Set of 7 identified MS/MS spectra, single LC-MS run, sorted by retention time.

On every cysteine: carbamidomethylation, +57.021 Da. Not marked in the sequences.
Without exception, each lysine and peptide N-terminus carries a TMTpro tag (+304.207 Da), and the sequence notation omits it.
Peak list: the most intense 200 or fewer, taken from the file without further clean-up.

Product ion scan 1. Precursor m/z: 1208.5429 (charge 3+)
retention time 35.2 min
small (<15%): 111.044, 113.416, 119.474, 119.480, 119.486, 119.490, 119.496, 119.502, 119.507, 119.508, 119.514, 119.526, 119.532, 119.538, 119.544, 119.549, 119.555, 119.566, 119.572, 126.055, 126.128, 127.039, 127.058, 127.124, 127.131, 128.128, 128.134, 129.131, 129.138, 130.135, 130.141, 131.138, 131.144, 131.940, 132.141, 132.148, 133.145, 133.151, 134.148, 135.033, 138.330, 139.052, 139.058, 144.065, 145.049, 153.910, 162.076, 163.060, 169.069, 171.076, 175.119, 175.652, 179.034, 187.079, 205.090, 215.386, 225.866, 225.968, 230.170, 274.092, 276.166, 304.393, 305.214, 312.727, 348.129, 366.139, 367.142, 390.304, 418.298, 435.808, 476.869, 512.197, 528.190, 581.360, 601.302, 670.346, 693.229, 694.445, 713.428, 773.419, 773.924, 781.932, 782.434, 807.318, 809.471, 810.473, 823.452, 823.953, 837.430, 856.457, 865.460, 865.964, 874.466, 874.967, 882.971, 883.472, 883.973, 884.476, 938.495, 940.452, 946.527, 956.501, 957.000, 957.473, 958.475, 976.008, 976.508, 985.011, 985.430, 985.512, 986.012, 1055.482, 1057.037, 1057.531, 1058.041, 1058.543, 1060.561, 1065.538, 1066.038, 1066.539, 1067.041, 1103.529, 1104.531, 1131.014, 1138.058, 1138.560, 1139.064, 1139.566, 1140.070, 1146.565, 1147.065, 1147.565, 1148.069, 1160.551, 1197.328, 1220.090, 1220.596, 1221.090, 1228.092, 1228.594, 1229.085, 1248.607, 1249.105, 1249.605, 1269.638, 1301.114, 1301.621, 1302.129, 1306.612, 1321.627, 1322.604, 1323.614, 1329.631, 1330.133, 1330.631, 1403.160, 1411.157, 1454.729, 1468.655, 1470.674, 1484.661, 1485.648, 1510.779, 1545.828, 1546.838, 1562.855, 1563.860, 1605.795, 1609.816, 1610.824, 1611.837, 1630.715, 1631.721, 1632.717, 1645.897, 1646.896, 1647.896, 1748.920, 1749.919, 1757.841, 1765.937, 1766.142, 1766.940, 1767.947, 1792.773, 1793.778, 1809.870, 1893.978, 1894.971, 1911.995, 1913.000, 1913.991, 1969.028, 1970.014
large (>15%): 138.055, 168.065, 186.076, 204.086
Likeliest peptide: LYLDHNNLTR with an N-glycan of about 2061 Da, composition not settled
Certainty: 0.90
Lower-ranked matches: none
Observed mass: 3622.607 Da
What each peak is: b1 at 418.298, b4 at 809.471, ox HexNAc fragment at 138.055, ox HexNAc fragment at 144.065, ox HexNAc-2H2O at 168.065, ox HexNAc-H2O at 186.076, ox HexNAc at 204.086, ox HexHexNAc at 366.139, Y1^2 at 883.472, Y1+Fuc^2 at 956.501, Y2^2 at 985.011, Y2+Fuc^2 at 1058.041, Y3^2 at 1066.038, Y4^2 at 1147.065, Y5^2 at 1228.092, Y0 at 1562.855, Y1 at 1765.937, Y1+Fuc at 1911.995, Y2 at 1969.028, whole tag at 305.214, reporter at 126.128, reporter at 127.124, reporter at 127.131, reporter at 128.128, reporter at 128.134, reporter at 129.131, reporter at 129.138, reporter at 130.135, reporter at 130.141, reporter at 131.138, reporter at 131.144, reporter at 132.141, reporter at 132.148, reporter at 133.145, reporter at 133.151, reporter at 134.148, ox HexNAc fragment M+1 at 139.058, ox HexNAc-2H2O M+1 at 169.069, ox HexNAc-H2O M+1 at 187.079, ox HexNAc M+1 at 205.090, ox HexHexNAc M+1 at 367.142, b4 M+1 at 810.473, Y1^2 M+1 at 883.973, Y1^2 M+2 at 884.476, Y1+Fuc^2 M+1 at 957.000, Y2^2 M+1 at 985.512, Y2^2 M+2 at 986.012, Y2+Fuc^2 M+1 at 1058.543, Y3^2 M+1 at 1066.539, Y3^2 M+2 at 1067.041, Y4^2 M+1 at 1147.565, Y4^2 M+2 at 1148.069, Y5^2 M+1 at 1228.594, Y0 M+1 at 1563.860, Y1 M+1 at 1766.940, Y1 M+2 at 1767.947, Y1+Fuc M+1 at 1913.000, Y1+Fuc M+2 at 1913.991

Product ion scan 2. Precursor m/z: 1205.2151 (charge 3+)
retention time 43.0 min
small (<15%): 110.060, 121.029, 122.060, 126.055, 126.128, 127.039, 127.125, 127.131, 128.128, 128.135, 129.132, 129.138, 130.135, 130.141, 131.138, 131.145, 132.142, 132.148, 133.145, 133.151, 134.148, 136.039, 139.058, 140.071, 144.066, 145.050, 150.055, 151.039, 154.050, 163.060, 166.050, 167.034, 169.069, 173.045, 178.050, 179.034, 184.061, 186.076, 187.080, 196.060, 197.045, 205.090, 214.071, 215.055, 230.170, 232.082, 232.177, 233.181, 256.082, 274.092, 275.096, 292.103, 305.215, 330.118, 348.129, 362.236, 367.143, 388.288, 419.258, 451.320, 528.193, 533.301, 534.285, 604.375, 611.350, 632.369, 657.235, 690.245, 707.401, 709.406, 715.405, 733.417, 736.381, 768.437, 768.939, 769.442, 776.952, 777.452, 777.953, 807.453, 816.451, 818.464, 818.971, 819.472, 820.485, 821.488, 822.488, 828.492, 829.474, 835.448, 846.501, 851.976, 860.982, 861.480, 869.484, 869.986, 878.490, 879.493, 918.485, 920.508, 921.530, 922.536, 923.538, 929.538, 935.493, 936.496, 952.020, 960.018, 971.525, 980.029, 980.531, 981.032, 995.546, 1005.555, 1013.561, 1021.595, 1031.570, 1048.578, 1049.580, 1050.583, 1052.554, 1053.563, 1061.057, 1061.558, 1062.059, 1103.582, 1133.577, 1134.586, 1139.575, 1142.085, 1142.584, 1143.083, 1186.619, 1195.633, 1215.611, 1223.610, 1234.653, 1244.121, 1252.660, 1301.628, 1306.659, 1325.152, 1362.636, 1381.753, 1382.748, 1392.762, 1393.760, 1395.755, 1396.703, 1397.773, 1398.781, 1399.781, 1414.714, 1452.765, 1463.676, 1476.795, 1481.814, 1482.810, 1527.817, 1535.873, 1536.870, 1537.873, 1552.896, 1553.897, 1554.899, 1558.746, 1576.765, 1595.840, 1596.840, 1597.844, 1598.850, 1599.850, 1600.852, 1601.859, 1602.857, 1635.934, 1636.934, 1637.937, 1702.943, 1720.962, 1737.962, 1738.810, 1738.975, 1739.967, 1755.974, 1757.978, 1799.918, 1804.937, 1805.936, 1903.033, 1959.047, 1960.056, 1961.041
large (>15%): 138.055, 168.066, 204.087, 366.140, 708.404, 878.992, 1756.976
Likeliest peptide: GGN(+2059.73)VTLPCK
Certainty: 0.90
Lower-ranked matches: none
Bonds covered: 5 of 8
Protein: Hyaluronan and proteoglycan link protein 1 (HAPLN1, P10915)
Observed mass: 3612.623 Da
What each peak is: y1 at 451.320, y3 at 708.404, y4 at 821.488, y5 at 922.536, y6 at 1021.595, b4 at 632.369, b6 at 846.501, a4 at 604.375, ox HexNAc fragment at 138.055, ox HexNAc fragment at 144.066, ox HexNAc-2H2O at 168.066, ox HexNAc-H2O at 186.076, ox HexNAc at 204.087, ox NeuAc-H2O at 274.092, ox NeuAc at 292.103, ox HexHexNAc at 366.140, ox Hex2HexNAc at 528.193, Y0^2 at 777.452, Y1^2 at 878.992, Y2^2 at 980.531, Y3^2 at 1061.558, Y4^2 at 1142.584, Y5^2 at 1223.610, Y0 at 1553.897, Y1 at 1756.976, Y1+Fuc at 1903.033, Y2 at 1960.056, whole tag at 305.215, reporter at 126.128, reporter at 127.125, reporter at 127.131, reporter at 128.128, reporter at 128.135, reporter at 129.132, reporter at 129.138, reporter at 130.135, reporter at 130.141, reporter at 131.138, reporter at 131.145, reporter at 132.142, reporter at 132.148, reporter at 133.145, reporter at 133.151, reporter at 134.148, ox HexNAc fragment M+1 at 139.058, ox HexNAc-2H2O M+1 at 169.069, ox HexNAc-H2O M+1 at 187.080, ox HexNAc M+1 at 205.090, ox NeuAc-H2O M+1 at 275.096, ox HexHexNAc M+1 at 367.143, y3 M+1 at 709.406, Y0^2 M+1 at 777.953, y4 M+1 at 822.488, Y1^2 M+1 at 879.493, y5 M+1 at 923.538, Y2^2 M+1 at 981.032, Y3^2 M+1 at 1062.059, Y4^2 M+1 at 1143.083, Y0 M+1 at 1554.899, Y1 M+1 at 1757.978

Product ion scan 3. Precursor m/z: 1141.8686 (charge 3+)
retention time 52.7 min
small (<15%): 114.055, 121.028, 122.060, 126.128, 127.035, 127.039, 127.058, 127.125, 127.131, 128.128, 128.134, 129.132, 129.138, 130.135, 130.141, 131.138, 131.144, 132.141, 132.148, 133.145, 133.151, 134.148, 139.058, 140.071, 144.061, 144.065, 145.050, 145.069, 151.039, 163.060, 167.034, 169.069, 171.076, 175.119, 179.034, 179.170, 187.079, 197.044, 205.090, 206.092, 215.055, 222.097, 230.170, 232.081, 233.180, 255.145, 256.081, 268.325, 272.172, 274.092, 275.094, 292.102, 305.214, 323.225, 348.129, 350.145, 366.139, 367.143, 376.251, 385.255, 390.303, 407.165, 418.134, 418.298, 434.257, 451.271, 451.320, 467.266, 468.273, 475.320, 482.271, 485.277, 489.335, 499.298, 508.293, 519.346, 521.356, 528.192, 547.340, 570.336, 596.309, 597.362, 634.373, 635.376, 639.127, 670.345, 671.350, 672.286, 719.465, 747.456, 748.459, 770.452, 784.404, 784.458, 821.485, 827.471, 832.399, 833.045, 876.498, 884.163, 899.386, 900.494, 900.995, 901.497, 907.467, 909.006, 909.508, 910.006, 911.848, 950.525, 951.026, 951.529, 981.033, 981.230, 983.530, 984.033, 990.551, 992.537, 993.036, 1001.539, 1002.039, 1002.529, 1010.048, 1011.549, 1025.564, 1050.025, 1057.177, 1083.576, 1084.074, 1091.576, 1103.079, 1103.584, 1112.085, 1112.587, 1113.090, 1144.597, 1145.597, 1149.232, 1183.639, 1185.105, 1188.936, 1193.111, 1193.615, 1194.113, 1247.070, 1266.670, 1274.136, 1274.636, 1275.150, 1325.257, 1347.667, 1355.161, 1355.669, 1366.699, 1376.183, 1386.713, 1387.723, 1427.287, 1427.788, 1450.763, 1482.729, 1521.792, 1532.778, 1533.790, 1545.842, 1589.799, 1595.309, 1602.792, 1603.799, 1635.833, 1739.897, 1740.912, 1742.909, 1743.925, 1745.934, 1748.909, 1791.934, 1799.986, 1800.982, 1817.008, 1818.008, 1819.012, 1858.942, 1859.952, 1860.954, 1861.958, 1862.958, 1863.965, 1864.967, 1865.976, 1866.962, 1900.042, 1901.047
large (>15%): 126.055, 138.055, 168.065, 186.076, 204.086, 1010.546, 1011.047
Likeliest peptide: ITDIENGSLANIPR plus an N-glycan near 1607 Da; its composition is open
Certainty: 0.90
Lower-ranked matches: none
Observed mass: 3422.584 Da
What each peak is: y1 at 175.119, y2 at 272.172, y8 at 827.471, b1 at 418.298, b3 at 634.373, b4 at 747.456, b5 at 876.498, y2-NH3 at 255.145, a1 at 390.303, a4 at 719.465, ox HexNAc fragment at 138.055, ox HexNAc fragment at 144.065, ox HexNAc-2H2O at 168.065, ox HexNAc-H2O at 186.076, ox HexNAc at 204.086, ox HexHexNAc at 366.139, Y0^2 at 909.006, Y1^2 at 1010.546, Y2^2 at 1112.085, Y3^2 at 1193.111, Y4^2 at 1274.136, Y5^2 at 1355.161, Y0 at 1817.008, whole tag at 305.214, reporter at 126.128, reporter at 127.125, reporter at 127.131, reporter at 128.128, reporter at 128.134, reporter at 129.132, reporter at 129.138, reporter at 130.135, reporter at 130.141, reporter at 131.138, reporter at 131.144, reporter at 132.141, reporter at 132.148, reporter at 133.145, reporter at 133.151, reporter at 134.148, ox HexNAc fragment M+1 at 139.058, ox HexNAc fragment M+1 at 145.069, ox HexNAc-2H2O M+1 at 169.069, ox HexNAc-H2O M+1 at 187.079, ox HexNAc M+1 at 205.090, ox HexNAc M+2 at 206.092, ox HexHexNAc M+1 at 367.143, b3 M+1 at 635.376, b4 M+1 at 748.459, Y0^2 M+1 at 909.508, Y0^2 M+2 at 910.006, Y1^2 M+1 at 1011.047, Y1^2 M+2 at 1011.549, Y2^2 M+1 at 1112.587, Y2^2 M+2 at 1113.090, Y3^2 M+1 at 1193.615, Y3^2 M+2 at 1194.113, Y4^2 M+1 at 1274.636, Y5^2 M+1 at 1355.669, Y0 M+1 at 1818.008, Y0 M+2 at 1819.012

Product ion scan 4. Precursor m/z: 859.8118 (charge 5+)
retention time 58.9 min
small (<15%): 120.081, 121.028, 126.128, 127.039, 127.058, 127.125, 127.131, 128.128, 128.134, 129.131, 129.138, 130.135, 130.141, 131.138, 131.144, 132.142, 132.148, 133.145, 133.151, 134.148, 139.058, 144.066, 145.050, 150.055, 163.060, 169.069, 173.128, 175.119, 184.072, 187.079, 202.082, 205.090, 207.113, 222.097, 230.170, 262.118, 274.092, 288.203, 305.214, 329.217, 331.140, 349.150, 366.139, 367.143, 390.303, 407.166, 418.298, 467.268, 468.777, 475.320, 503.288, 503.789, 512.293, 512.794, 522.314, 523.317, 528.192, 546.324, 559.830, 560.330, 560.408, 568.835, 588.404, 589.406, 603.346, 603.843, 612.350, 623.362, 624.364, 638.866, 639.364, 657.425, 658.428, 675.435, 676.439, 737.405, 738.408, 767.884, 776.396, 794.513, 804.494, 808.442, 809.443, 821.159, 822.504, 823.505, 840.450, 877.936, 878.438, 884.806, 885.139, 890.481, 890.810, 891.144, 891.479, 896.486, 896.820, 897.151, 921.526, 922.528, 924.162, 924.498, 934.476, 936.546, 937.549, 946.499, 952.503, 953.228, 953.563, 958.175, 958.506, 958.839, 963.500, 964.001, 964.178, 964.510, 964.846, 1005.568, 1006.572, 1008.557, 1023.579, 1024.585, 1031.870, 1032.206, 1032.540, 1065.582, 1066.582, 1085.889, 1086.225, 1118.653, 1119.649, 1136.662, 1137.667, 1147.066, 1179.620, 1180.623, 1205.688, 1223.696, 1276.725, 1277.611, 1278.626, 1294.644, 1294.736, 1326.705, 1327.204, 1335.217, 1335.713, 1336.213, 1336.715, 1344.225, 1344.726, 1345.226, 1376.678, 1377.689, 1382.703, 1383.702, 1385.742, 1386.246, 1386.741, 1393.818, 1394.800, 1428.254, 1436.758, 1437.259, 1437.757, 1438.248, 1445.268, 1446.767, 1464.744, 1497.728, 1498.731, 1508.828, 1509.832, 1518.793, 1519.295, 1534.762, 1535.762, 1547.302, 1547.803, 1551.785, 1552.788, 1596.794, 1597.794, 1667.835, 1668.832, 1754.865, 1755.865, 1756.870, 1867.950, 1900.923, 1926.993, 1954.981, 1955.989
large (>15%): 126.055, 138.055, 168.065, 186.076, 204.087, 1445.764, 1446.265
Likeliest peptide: LGLSFNSISAVDN(+1606.59)GSLANTPHLR picked at isotope +1
Certainty: 0.90
Lower-ranked matches: none
Bonds covered: 21 of 22
Protein: Decorin (DCN, P07585)
Observed mass: 4294.023 Da (M+1 peak)
What each peak is: y1 at 175.119, y2 at 288.203, y4 at 522.314, y5 at 623.362, y6 at 737.405, y7 at 808.442, y8 at 921.526, y9 at 1008.557, y10 at 1065.582, y11 at 1179.620, y12 at 1294.644, y15 at 1551.785, b1 at 418.298, b2 at 475.320, b3 at 588.404, b4 at 675.435, b5 at 822.504, b6 at 936.546, b7 at 1023.579, b8 at 1136.662, b9 at 1223.696, b10 at 1294.736, b12 at 1508.828, y15-NH3 at 1534.762, b4-H2O at 657.425, b5-H2O at 804.494, b7-H2O at 1005.568, b8-H2O at 1118.653, a5 at 794.513, ox HexNAc fragment at 138.055, ox HexNAc fragment at 144.066, ox HexNAc-2H2O at 168.065, ox HexNAc-H2O at 186.076, ox HexNAc at 204.087, ox HexHexNAc at 366.139, ox Hex2HexNAc at 528.192, Y0^3 at 896.486, Y1^3 at 964.178, Y2^3 at 1031.870, Y0^2 at 1344.225, Y1^2 at 1445.764, Y1+Fuc^2 at 1518.793, int. NS-H2O at 184.072, int. NS at 202.082, int. FN at 262.118, int. SFN-H2O at 331.140, int. SFN at 349.150, immonium F at 120.081, whole tag at 305.214, reporter at 126.128, reporter at 127.125, reporter at 127.131, reporter at 128.128, reporter at 128.134, reporter at 129.131, reporter at 129.138, reporter at 130.135, reporter at 130.141, reporter at 131.138, reporter at 131.144, reporter at 132.142, reporter at 132.148, reporter at 133.145, reporter at 133.151, reporter at 134.148, ox HexNAc fragment M+1 at 139.058, ox HexNAc-2H2O M+1 at 169.069, ox HexNAc-H2O M+1 at 187.079, ox HexNAc M+1 at 205.090, ox HexHexNAc M+1 at 367.143, y4 M+1 at 523.317, b3 M+1 at 589.406, y5 M+1 at 624.364, b4-H2O M+1 at 658.428, b4 M+1 at 676.439, y6 M+1 at 738.408, y7 M+1 at 809.443, b5 M+1 at 823.505, Y0^3 M+1 at 896.820, Y0^3 M+2 at 897.151, y8 M+1 at 922.528, b6 M+1 at 937.549, Y1^3 M+1 at 964.510, Y1^3 M+2 at 964.846, b7-H2O M+1 at 1006.572, b7 M+1 at 1024.585, Y2^3 M+1 at 1032.206, Y2^3 M+2 at 1032.540, y10 M+1 at 1066.582, b8-H2O M+1 at 1119.649, b8 M+1 at 1137.667, y11 M+1 at 1180.623, Y0^2 M+1 at 1344.726, Y0^2 M+2 at 1345.226, Y1^2 M+1 at 1446.265, Y1^2 M+2 at 1446.767, b12 M+1 at 1509.832, Y1+Fuc^2 M+1 at 1519.295, y15-NH3 M+1 at 1535.762, y15 M+1 at 1552.788

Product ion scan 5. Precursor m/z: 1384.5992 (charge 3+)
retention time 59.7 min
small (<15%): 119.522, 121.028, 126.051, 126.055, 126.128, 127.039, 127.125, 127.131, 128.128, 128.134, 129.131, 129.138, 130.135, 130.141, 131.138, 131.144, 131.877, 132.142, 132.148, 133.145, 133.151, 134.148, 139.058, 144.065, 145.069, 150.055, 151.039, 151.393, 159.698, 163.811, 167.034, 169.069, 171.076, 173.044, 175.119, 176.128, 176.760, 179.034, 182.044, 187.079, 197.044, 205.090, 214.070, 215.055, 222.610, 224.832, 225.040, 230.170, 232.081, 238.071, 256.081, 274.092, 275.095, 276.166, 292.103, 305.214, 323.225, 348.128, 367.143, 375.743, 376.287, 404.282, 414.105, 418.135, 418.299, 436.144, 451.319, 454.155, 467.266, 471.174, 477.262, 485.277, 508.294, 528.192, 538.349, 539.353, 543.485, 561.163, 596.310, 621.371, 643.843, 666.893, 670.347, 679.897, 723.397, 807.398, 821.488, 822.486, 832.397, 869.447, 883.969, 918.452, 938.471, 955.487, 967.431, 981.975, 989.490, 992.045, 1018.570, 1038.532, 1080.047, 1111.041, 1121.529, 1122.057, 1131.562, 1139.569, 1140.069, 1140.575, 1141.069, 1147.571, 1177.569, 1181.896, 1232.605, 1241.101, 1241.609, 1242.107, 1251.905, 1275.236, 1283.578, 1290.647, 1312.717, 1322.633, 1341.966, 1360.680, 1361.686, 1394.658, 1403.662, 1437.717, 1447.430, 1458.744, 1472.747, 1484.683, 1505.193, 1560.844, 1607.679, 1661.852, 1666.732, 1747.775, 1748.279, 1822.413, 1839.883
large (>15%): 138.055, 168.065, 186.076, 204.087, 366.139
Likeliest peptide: VCQDCPLLAPLN(+2075.73)DTR
Certainty: 0.90
Lower-ranked matches: none
Bonds covered: 7 of 14
Protein: Alpha-2-HS-glycoprotein (AHSG, P02765)
Observed mass: 4150.776 Da
What each peak is: y2 at 276.166, b1 at 404.282, b4 at 807.398, b5 at 967.431, b7 at 1177.569, b8 at 1290.647, b9 at 1361.686, ox HexNAc fragment at 138.055, ox HexNAc fragment at 144.065, ox HexNAc-2H2O at 168.065, ox HexNAc-H2O at 186.076, ox HexNAc at 204.087, ox NeuAc-H2O at 274.092, ox NeuAc at 292.103, ox HexHexNAc at 366.139, ox Hex2HexNAc at 528.192, Y0^2 at 1038.532, Y1^2 at 1140.069, Y2^2 at 1241.609, Y3^2 at 1322.633, Y4^2 at 1403.662, whole tag at 305.214, reporter at 126.128, reporter at 127.125, reporter at 127.131, reporter at 128.128, reporter at 128.134, reporter at 129.131, reporter at 129.138, reporter at 130.135, reporter at 130.141, reporter at 131.138, reporter at 131.144, reporter at 132.142, reporter at 132.148, reporter at 133.145, reporter at 133.151, reporter at 134.148, ox HexNAc fragment M+1 at 139.058, ox HexNAc fragment M+1 at 145.069, ox HexNAc-2H2O M+1 at 169.069, ox HexNAc-H2O M+1 at 187.079, ox HexNAc M+1 at 205.090, ox NeuAc-H2O M+1 at 275.095, ox HexHexNAc M+1 at 367.143, Y1^2 M+1 at 1140.575, Y1^2 M+2 at 1141.069, Y2^2 M+1 at 1242.107

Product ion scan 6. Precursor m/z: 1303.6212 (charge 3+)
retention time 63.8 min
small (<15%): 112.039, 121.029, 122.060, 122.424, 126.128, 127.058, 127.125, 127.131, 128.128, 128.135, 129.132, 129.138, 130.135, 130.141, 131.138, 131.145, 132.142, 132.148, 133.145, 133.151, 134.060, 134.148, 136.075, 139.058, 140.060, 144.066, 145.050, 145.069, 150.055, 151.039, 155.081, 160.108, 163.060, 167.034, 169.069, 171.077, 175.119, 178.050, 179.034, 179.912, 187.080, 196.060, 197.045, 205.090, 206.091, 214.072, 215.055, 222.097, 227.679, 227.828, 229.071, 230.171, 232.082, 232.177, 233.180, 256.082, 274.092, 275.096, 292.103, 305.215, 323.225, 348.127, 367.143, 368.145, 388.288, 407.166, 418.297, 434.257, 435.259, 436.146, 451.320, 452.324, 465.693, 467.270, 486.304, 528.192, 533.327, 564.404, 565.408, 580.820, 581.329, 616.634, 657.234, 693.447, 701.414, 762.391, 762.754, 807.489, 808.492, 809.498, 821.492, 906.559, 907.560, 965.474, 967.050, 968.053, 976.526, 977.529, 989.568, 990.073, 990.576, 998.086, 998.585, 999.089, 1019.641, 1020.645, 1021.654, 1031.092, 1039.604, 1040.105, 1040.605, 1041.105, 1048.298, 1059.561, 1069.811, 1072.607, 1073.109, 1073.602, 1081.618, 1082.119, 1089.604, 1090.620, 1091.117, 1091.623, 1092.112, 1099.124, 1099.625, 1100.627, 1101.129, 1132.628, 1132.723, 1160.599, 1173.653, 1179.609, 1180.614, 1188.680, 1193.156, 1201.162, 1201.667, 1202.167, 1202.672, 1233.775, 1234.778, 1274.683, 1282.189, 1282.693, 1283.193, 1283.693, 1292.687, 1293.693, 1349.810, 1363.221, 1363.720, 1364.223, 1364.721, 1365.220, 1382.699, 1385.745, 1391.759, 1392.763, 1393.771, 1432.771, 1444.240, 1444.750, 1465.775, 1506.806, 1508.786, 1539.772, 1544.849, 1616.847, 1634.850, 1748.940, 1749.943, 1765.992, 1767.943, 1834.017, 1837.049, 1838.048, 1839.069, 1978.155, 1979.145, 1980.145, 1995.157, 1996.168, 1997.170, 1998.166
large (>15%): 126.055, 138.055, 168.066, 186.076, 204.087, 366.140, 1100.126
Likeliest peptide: EVN(+1913.68)DTLLVNELK
Certainty: 0.90
Lower-ranked matches: none
Bonds covered: 9 of 11
Protein: Periostin (POSTN, Q15063)
Observed mass: 3907.842 Da
What each peak is: y1 at 451.320, y2 at 564.404, y3 at 693.447, y4 at 807.489, y5 at 906.559, y6 at 1019.641, y8 at 1233.775, b1 at 434.257, b2 at 533.327, ox HexNAc fragment at 138.055, ox HexNAc fragment at 144.066, ox HexNAc-2H2O at 168.066, ox HexNAc-H2O at 186.076, ox HexNAc at 204.087, ox NeuAc-H2O at 274.092, ox NeuAc at 292.103, ox HexHexNAc at 366.140, ox Hex2HexNAc at 528.192, ox HexHexNAcNeuAc at 657.234, Y0^2 at 998.086, Y1^2 at 1099.625, Y2^2 at 1201.162, Y3^2 at 1282.189, Y0 at 1995.157, whole tag at 305.215, reporter at 126.128, reporter at 127.125, reporter at 127.131, reporter at 128.128, reporter at 128.135, reporter at 129.132, reporter at 129.138, reporter at 130.135, reporter at 130.141, reporter at 131.138, reporter at 131.145, reporter at 132.142, reporter at 132.148, reporter at 133.145, reporter at 133.151, reporter at 134.148, ox HexNAc fragment M+1 at 139.058, ox HexNAc fragment M+2 at 140.060, ox HexNAc fragment M+1 at 145.069, ox HexNAc-2H2O M+1 at 169.069, ox HexNAc-H2O M+1 at 187.080, ox HexNAc M+1 at 205.090, ox HexNAc M+2 at 206.091, ox NeuAc-H2O M+1 at 275.096, ox HexHexNAc M+1 at 367.143, ox HexHexNAc M+2 at 368.145, b1 M+1 at 435.259, y1 M+1 at 452.324, y2 M+1 at 565.408, y4 M+1 at 808.492, y4 M+2 at 809.498, y5 M+1 at 907.560, Y0^2 M+1 at 998.585, Y0^2 M+2 at 999.089, y6 M+1 at 1020.645, y6 M+2 at 1021.654, Y1^2 M+1 at 1100.126, Y1^2 M+2 at 1100.627, Y1^2 M+3 at 1101.129, y8 M+1 at 1234.778, Y3^2 M+1 at 1282.693, Y3^2 M+2 at 1283.193, Y3^2 M+3 at 1283.693, Y0 M+1 at 1996.168, Y0 M+2 at 1997.170, Y0 M+3 at 1998.166

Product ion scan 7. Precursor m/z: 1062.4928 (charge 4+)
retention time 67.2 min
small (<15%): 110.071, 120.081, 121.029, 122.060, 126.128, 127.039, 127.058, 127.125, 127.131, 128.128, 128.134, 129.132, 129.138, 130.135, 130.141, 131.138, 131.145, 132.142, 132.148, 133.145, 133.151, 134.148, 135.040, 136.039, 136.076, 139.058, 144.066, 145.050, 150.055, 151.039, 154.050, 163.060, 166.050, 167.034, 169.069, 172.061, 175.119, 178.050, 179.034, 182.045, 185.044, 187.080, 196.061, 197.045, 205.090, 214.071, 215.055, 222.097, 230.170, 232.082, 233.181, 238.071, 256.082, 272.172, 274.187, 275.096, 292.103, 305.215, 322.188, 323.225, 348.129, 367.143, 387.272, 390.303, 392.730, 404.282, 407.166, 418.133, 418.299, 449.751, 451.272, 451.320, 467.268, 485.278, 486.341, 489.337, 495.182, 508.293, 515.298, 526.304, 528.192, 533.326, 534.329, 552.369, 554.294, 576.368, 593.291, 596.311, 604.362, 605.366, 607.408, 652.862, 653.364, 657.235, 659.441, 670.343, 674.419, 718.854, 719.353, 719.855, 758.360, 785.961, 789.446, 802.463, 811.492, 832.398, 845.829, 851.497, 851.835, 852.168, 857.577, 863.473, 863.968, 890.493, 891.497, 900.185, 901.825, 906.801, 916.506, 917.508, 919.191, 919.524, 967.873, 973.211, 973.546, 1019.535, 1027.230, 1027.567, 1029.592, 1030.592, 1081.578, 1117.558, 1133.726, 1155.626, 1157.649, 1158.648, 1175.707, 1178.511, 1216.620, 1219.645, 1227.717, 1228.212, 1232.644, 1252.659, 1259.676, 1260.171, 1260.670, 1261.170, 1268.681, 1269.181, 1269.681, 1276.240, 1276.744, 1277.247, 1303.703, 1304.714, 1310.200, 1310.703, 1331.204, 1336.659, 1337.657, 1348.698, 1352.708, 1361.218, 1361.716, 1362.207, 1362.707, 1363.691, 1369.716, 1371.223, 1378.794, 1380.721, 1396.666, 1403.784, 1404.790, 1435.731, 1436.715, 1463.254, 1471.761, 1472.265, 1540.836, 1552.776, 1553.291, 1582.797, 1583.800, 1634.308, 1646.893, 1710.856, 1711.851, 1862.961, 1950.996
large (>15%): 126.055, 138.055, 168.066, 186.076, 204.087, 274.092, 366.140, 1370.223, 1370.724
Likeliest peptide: LDAPTNLQFVN(+1710.60)ETDSTVLVR
Certainty: 0.90
Lower-ranked matches: none
Bonds covered: 14 of 19
Protein: Fibronectin (FN1, P02751)
Observed mass: 4245.942 Da
What each peak is: y1 at 175.119, y3 at 387.272, y6 at 674.419, y7 at 789.446, y8 at 890.493, y9 at 1019.535, b1 at 418.299, b2 at 533.326, b3 at 604.362, b6 at 916.506, b7 at 1029.592, b8 at 1157.649, b9 at 1304.714, b10 at 1403.784, ox HexNAc fragment at 138.055, ox HexNAc fragment at 144.066, ox HexNAc-2H2O at 168.066, ox HexNAc-H2O at 186.076, ox HexNAc at 204.087, ox NeuAc-H2O at 274.092, ox NeuAc at 292.103, ox HexHexNAc at 366.140, ox Hex2HexNAc at 528.192, ox HexHexNAcNeuAc at 657.235, Y0^2 at 1268.681, Y1^2 at 1370.223, int. PTNLQ at 554.294, immonium F at 120.081, whole tag at 305.215, reporter at 126.128, reporter at 127.125, reporter at 127.131, reporter at 128.128, reporter at 128.134, reporter at 129.132, reporter at 129.138, reporter at 130.135, reporter at 130.141, reporter at 131.138, reporter at 131.145, reporter at 132.142, reporter at 132.148, reporter at 133.145, reporter at 133.151, reporter at 134.148, ox HexNAc fragment M+1 at 139.058, ox HexNAc-2H2O M+1 at 169.069, ox HexNAc-H2O M+1 at 187.080, ox HexNAc M+1 at 205.090, ox NeuAc-H2O M+1 at 275.096, ox HexHexNAc M+1 at 367.143, b2 M+1 at 534.329, b3 M+1 at 605.366, y8 M+1 at 891.497, b6 M+1 at 917.508, b7 M+1 at 1030.592, b8 M+1 at 1158.648, Y0^2 M+1 at 1269.181, Y0^2 M+2 at 1269.681, Y1^2 M+1 at 1370.724, Y1^2 M+2 at 1371.223, b10 M+1 at 1404.790

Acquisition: The sample was prepared from Homo sapiens. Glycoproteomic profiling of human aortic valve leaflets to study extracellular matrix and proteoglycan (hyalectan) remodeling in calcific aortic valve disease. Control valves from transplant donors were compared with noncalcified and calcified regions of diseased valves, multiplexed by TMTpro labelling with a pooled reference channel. Proteolysis was carried out with trypsin. Acquisition: HCD on Orbitrap Ascend.